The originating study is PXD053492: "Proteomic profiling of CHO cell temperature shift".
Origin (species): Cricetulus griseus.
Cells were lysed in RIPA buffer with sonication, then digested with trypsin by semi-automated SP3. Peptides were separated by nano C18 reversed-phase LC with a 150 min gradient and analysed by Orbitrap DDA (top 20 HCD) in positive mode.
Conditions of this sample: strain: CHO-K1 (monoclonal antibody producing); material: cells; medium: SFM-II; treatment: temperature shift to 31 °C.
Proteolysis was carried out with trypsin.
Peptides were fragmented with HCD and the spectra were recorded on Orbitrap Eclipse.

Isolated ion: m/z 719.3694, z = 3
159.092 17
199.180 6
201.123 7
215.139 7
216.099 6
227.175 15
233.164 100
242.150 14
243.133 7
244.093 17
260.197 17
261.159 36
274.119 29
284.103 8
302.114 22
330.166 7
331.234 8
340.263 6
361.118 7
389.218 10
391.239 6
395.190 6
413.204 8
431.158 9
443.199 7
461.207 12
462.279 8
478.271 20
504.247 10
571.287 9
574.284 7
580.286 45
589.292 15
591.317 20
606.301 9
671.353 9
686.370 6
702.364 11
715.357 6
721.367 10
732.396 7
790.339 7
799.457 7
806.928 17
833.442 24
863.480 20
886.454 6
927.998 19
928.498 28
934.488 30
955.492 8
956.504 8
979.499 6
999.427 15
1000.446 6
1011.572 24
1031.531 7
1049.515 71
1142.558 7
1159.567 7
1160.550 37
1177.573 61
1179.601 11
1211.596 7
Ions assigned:
260.197: y2
686.370: y6
799.457: y7
928.498: y8
715.357: y12++
955.492: b8
571.287: b9++
391.239: y7-H2O++
1211.596: b10-NH3
606.301: b10-NH3++
159.092: W immonium
956.504: b8 isotope
Peptide call: KPQEMIDIWSQ(+0.98)LQSPNLK - possible, 45%